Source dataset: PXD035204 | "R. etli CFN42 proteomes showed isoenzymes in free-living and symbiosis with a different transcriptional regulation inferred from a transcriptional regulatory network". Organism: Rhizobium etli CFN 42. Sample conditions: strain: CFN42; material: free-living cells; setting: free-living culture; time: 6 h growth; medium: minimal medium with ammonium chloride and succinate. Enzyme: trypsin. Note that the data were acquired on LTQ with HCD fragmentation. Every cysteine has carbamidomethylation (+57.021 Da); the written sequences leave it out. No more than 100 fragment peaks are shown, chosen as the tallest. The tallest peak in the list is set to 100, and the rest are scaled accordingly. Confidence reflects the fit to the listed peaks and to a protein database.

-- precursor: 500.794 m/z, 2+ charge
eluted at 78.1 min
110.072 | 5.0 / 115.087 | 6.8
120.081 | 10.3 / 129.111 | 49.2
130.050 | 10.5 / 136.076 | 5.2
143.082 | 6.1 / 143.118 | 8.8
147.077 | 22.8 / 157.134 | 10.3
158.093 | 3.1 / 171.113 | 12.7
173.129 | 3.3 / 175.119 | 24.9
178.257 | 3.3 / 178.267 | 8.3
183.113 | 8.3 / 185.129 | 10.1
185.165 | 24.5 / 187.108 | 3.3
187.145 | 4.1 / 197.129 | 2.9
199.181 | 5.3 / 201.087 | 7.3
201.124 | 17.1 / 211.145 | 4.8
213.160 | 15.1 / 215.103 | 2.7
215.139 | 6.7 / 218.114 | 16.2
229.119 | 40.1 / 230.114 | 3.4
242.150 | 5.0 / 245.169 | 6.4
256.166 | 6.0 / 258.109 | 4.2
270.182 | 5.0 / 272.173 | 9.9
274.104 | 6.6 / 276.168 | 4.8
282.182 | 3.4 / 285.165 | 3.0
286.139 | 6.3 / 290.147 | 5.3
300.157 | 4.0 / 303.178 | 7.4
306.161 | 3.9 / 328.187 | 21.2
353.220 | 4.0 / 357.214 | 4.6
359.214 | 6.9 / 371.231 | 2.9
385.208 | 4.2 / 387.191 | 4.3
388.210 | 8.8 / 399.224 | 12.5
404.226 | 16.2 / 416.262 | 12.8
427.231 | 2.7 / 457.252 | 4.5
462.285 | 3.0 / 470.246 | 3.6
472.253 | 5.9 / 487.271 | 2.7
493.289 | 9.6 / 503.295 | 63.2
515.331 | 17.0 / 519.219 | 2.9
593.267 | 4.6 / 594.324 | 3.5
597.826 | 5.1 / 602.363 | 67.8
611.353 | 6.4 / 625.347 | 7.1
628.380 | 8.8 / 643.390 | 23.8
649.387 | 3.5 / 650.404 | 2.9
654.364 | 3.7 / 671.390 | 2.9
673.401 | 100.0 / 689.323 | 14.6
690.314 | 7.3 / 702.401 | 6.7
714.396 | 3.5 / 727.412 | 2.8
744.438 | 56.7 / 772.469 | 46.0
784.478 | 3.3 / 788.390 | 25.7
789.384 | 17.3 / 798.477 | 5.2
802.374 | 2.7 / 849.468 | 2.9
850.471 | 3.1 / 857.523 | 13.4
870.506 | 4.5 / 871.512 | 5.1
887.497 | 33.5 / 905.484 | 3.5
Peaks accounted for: {"y1-NH3": 158.093, "y1": 175.119, "a2": 201.124, "b2": 229.119, "int. VAV": 270.182, "y2": 276.168, "int. DVA": 286.139, "b3": 328.187, "a4": 371.231, "int. DVAV": 385.208, "b4": 399.224, "y3": 404.226, "y4": 503.295, "y5": 602.363, "y6": 673.401, "y7": 772.469, "y8": 887.497}
ID: LDVAVVQTR
ID confidence: confident, 99%
Mods: none
Elemental formula: C43H77N13O14
Calculated monoisotopic mass: 999.5713 Da
Explained intensity: 41%
Measured neutral mass: 999.573 Da
Order taken from the database: none
Probable second peptide in the scan: AAITQVLQR, 2+, precursor 500.30. Ions: b2 143.082, b3 256.166, y2 303.178, b4 357.214, y3 416.262, y4 515.331, y5 643.390, y6 744.438, y7 857.523